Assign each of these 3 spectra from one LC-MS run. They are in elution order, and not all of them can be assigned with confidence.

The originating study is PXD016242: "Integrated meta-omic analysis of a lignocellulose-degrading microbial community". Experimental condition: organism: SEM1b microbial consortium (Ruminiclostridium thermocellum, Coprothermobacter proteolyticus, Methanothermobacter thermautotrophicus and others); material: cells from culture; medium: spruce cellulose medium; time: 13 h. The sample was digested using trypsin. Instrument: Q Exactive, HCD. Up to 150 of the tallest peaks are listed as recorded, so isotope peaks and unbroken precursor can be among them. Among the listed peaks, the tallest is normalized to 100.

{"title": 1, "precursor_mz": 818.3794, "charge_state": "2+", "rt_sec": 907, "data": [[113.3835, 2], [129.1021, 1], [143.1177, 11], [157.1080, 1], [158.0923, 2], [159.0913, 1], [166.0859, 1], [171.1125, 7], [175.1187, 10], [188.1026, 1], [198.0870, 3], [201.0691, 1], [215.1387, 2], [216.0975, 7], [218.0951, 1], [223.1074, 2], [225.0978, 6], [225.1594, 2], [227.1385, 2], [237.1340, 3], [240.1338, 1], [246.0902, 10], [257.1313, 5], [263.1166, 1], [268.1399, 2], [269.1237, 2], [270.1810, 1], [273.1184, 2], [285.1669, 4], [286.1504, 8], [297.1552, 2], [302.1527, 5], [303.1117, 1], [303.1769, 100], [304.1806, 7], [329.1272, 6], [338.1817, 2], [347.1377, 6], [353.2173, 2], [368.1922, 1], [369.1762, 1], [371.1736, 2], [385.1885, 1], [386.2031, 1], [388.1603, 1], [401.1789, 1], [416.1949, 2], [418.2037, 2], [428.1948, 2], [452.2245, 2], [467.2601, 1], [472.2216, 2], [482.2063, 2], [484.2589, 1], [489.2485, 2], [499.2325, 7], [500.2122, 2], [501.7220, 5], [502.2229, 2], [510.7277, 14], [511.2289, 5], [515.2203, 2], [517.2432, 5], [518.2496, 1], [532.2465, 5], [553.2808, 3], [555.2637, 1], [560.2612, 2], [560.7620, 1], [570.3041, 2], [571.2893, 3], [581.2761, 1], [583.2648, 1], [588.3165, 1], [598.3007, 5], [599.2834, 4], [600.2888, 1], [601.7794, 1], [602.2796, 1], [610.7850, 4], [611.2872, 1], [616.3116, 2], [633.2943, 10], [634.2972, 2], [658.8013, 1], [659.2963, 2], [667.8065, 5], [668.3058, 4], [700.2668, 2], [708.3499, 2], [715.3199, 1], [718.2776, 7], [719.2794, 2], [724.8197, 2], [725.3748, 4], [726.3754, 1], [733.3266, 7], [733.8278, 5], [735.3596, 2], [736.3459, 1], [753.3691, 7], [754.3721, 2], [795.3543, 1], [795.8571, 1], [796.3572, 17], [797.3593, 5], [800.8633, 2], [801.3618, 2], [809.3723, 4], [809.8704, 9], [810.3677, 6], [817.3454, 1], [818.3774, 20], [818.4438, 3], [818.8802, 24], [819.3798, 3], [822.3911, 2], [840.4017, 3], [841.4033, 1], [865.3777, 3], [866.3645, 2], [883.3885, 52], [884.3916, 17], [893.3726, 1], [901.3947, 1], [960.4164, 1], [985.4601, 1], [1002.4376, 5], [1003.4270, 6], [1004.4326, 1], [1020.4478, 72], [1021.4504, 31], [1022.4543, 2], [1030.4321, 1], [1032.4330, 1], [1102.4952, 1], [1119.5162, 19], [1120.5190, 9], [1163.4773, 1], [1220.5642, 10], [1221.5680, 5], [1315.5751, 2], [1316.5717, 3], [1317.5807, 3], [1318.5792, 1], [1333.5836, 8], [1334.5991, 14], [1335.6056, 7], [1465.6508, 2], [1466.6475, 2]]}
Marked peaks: -
Call: unknown
Measured neutral mass: 1634.744 Da

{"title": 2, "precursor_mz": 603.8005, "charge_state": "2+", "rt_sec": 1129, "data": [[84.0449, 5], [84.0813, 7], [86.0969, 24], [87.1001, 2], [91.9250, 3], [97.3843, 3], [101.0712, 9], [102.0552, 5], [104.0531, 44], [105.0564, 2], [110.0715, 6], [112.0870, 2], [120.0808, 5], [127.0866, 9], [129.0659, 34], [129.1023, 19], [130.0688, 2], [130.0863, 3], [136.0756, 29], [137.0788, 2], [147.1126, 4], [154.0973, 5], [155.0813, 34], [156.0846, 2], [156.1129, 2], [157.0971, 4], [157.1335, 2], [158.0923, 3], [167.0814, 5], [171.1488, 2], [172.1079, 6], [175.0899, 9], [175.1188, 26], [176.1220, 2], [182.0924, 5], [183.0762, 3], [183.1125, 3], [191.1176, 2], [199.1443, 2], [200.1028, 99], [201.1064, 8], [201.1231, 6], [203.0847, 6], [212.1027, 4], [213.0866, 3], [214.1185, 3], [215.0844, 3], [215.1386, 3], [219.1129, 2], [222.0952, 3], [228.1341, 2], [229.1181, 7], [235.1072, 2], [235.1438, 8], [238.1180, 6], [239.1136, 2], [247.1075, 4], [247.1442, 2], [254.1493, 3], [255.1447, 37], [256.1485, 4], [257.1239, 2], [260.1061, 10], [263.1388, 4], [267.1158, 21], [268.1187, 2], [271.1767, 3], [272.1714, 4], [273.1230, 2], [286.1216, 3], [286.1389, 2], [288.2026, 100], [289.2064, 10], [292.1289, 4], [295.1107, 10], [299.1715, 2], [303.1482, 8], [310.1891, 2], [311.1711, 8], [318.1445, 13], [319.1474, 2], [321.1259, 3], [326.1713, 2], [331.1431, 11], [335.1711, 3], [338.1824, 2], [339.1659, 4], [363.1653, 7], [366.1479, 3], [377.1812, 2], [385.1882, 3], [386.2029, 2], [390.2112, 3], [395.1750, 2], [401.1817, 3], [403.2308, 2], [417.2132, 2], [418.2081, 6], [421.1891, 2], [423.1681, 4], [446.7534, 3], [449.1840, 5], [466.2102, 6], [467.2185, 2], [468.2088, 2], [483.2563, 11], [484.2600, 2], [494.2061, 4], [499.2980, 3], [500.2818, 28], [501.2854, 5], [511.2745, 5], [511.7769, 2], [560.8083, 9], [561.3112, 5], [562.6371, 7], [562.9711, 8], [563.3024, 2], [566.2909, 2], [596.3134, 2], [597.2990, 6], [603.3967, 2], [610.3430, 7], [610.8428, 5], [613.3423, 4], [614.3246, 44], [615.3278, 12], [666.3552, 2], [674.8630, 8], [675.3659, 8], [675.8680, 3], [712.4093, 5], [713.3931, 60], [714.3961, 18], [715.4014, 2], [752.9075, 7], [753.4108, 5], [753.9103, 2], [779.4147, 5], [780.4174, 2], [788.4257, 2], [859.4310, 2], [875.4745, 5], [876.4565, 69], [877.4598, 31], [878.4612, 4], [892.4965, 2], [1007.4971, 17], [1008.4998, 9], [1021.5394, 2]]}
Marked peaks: 175.1188 is y1 | 288.2026 is y2 | 403.2308 is y3 | 500.2818 is y4 | 614.3246 is y5 | 713.3931 is y6 | 876.4565 is y7 | 1007.4971 is y8 | 129.0659 is b2 | 200.1028 is b3 | 331.1431 is b4 | 494.2061 is b5 | 158.0923 is y1-NH3 | 271.1767 is y2-NH3 | 386.2029 is y3-NH3 | 483.2563 is y4-NH3 | 597.2990 is y5-NH3 | 859.4310 is y7-NH3 | 182.0924 is b3-H2O | 101.0712 is a2 | 172.1079 is a3 | 303.1482 is a4 | 466.2102 is a5 | 175.0899 is int. AM-CO | 201.1231 is int. N(+0.98)L-CO | 203.0847 is int. AM | 212.1027 is int. NP | 213.0866 is int. PN(+0.98) | 214.1185 is int. VN | 229.1181 is int. N(+0.98)L | 235.1438 is int. YV-CO | 260.1061 is int. GAM | 263.1388 is int. YV | 267.1158 is int. MY-CO | 295.1107 is int. MY | 311.1711 is int. VNP | 326.1713 is int. PN(+0.98)L | 366.1479 is int. AMY | 377.1812 is int. YVN | 423.1681 is int. GAMY | 86.0969 is immonium L/I | 104.0531 is immonium M | 112.0870 is immonium R-NH3 | 136.0756 is immonium Y | 87.1001 is immonium L/I isotope | 105.0564 is immonium M isotope | 130.0688 is b2 isotope | 137.0788 is immonium Y isotope | 176.1220 is y1 isotope | 201.1064 is b3 isotope | 268.1187 is int. MY-CO isotope | 289.2064 is y2 isotope | 484.2600 is y4-NH3 isotope | 501.2854 is y4 isotope | 615.3278 is y5 isotope | 714.3961 is y6 isotope | 715.4014 is y6 2nd isotope | 877.4598 is y7 isotope | 878.4612 is y7 2nd isotope | 1008.4998 is y8 isotope
Call: AGAMYVNPN(+0.98)LR
Probability: 99%
Modified residues: deamidation on N9
Formula: C52H83N15O16S
Measured neutral mass: 1205.586 Da

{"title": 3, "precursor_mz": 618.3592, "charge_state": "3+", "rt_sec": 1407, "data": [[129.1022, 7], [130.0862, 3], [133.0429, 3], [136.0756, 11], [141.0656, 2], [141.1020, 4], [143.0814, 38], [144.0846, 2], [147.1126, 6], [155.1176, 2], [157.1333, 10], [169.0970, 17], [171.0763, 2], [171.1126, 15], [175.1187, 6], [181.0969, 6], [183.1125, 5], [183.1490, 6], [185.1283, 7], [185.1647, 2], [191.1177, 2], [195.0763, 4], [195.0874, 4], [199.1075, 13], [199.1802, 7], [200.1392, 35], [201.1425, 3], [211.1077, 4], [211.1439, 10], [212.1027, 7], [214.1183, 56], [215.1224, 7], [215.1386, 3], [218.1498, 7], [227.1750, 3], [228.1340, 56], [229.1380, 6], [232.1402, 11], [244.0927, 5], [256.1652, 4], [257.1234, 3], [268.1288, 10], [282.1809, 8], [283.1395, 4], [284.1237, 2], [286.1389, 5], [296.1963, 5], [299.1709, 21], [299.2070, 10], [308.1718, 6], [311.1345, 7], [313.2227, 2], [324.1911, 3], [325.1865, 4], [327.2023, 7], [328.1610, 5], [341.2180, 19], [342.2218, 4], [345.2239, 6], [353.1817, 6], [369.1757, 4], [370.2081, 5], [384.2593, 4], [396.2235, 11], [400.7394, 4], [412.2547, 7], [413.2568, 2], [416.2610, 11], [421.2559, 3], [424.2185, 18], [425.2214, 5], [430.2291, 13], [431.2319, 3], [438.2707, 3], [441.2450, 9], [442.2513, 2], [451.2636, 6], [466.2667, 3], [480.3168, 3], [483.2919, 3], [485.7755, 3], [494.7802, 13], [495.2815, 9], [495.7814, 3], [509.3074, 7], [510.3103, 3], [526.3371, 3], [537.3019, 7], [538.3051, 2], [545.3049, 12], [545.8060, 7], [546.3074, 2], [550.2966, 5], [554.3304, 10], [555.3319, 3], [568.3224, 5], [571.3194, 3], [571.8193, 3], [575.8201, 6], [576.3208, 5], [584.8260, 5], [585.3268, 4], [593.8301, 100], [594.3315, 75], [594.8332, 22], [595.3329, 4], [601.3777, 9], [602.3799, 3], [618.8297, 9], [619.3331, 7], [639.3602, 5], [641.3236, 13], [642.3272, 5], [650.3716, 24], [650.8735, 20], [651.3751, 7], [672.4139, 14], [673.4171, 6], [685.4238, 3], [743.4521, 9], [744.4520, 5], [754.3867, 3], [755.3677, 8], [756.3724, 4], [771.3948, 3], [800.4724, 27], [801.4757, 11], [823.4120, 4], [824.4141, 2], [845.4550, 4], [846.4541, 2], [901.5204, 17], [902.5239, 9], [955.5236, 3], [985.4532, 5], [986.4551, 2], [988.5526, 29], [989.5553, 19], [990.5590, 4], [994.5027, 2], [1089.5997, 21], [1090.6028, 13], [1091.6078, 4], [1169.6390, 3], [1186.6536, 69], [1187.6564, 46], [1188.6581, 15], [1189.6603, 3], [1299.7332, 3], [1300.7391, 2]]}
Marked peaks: 175.1187 is y1 | 232.1402 is y2 | 345.2239 is y3 | 416.2610 is y4 | 601.3777 is y5 | 672.4139 is y6 | 743.4521 is y7 | 800.4724 is y8 | 400.7394 is y8^2+ | 901.5204 is y9 | 451.2636 is y9^2+ | 988.5526 is y10 | 494.7802 is y10^2+ | 1089.5997 is y11 | 545.3049 is y11^2+ | 1186.6536 is y12 | 593.8301 is y12^2+ | 1299.7332 is y13 | 650.3716 is y13^2+ | 143.0814 is b2 | 214.1183 is b3 | 327.2023 is b4 | 441.2450 is b5 | 554.3304 is b6 | 485.7755 is y10-H2O^2+ | 584.8260 is y12-H2O^2+ | 424.2185 is b5-NH3 | 537.3019 is b6-NH3 | 299.2070 is a4 | 526.3371 is a6 | 157.1333 is int. AL-CO | 171.1126 is int. IG | 181.0969 is int. PT-H2O | 183.1490 is int. IP-CO | 185.1283 is int. AL | 199.1075 is int. PT | 199.1802 is int. II-CO | 200.1392 is int. LN-CO | 211.1439 is int. IP | 227.1750 is int. II | 228.1340 is int. LN | 256.1652 is int. AAL | 268.1288 is int. PTS-H2O | 286.1389 is int. PTS | 299.1709 is int. ALN | 341.2180 is int. LNI | 370.2081 is int. AALN | 412.2547 is int. ALNI | 438.2707 is int. NIIP | 144.0846 is b2 isotope | 201.1425 is int. LN-CO isotope | 215.1224 is b3 isotope | 229.1380 is int. LN isotope | 342.2218 is int. LNI isotope | 413.2568 is int. ALNI isotope | 425.2214 is b5-NH3 isotope | 442.2513 is b5 isotope | 495.2815 is y10^2+ isotope | 495.7814 is y10^2+ 2nd isotope | 538.3051 is b6-NH3 isotope | 545.8060 is y11^2+ isotope | 546.3074 is y11^2+ 2nd isotope | 555.3319 is b6 isotope | 585.3268 is y12-H2O^2+ isotope | 594.3315 is y12^2+ isotope | 594.8332 is y12^2+ 2nd isotope | 595.3329 is y12^2+ 3rd isotope | 602.3799 is y5 isotope | 650.8735 is y13^2+ isotope | 651.3751 is y13^2+ 2nd isotope | 673.4171 is y6 isotope | 744.4520 is y7 isotope | 801.4757 is y8 isotope | 902.5239 is y9 isotope | 989.5553 is y10 isotope | 990.5590 is y10 2nd isotope | 1090.6028 is y11 isotope | 1091.6078 is y11 2nd isotope | 1187.6564 is y12 isotope | 1188.6581 is y12 2nd isotope | 1189.6603 is y12 3rd isotope | 1300.7391 is y13 isotope
Call: AAALNIIPTSTGAAK(+57.02)AIGR
Probability: 90%
Modified residues: carbamidomethylation on K15
Formula: C80H141N25O25
Measured neutral mass: 1852.056 Da